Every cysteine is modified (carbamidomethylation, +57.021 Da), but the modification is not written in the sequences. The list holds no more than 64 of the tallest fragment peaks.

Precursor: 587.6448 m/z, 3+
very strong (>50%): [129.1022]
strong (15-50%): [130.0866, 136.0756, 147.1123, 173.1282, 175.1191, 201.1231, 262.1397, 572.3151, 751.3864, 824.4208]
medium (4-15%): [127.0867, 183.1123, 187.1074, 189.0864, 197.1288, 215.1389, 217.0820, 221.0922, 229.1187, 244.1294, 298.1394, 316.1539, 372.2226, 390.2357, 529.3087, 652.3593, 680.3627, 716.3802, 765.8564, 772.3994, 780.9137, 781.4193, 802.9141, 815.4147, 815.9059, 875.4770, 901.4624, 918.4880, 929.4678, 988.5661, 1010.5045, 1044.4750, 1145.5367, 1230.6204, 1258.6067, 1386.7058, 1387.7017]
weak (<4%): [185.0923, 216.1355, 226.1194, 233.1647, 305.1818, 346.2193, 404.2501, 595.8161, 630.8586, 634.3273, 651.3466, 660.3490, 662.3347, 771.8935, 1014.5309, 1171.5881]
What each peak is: y1 +K (147.1123); y2 +D (262.1397); y3 +K (390.2357); y11++ (716.3802); y12++ +E (780.9137); y13++ +S (824.4208); b2 +IS (201.1231); b10 (1258.6067); y1-H2O (129.1022); y1-NH3 (130.0866); y2-H2O (244.1294); y3-H2O (372.2226); y3-NH3++ (187.1074); y7-NH3 (901.4624); y12-H2O++ (771.8935); y12-NH3++ (772.3994); y13-H2O++ (815.4147); y13-NH3++ (815.9059); b2-H2O (183.1123); a2 (173.1282)
Peptide candidates:
1) ISELEDRWQTLKDK (very strong, 99%)
PTMs: none | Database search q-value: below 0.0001

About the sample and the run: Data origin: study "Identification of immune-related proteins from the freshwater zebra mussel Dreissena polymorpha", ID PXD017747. Species of origin: Dreissena polymorpha. Peptides were produced with trypsin as the protease. Note that the instrument was Q Exactive HF.